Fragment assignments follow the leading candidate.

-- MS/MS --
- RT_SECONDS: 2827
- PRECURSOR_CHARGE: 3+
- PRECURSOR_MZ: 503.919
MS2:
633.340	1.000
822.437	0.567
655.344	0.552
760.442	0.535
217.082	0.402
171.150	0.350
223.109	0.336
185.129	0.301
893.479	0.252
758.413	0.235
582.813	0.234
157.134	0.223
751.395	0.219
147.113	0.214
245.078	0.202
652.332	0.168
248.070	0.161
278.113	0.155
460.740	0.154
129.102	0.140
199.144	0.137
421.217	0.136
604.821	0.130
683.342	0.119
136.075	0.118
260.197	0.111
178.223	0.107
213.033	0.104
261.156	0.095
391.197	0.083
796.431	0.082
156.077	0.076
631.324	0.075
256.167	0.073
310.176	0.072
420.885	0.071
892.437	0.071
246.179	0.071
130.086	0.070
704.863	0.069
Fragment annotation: y1-H2O (129.102) | y1-NH3 (130.086) | y1 (147.113) | a2 (217.082) | b2 (245.078) | y2 (246.179) | y4++ (261.156) | y10++ (582.813) | y11++ (633.340)
Best candidate: DETMRPSTAFQVK
Probability: 90%
Calculated mass: 1508.7293 Da; Share of listed intensity explained: 29%; Bonds covered: 5 of 12; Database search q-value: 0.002; Residues whose order the peaks leave open: D1-E2, M4-A9, F10-Q11

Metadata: Cleavage enzyme: trypsin. The instrument was Orbitrap Fusion Lumos, and the fragmentation method was HCD.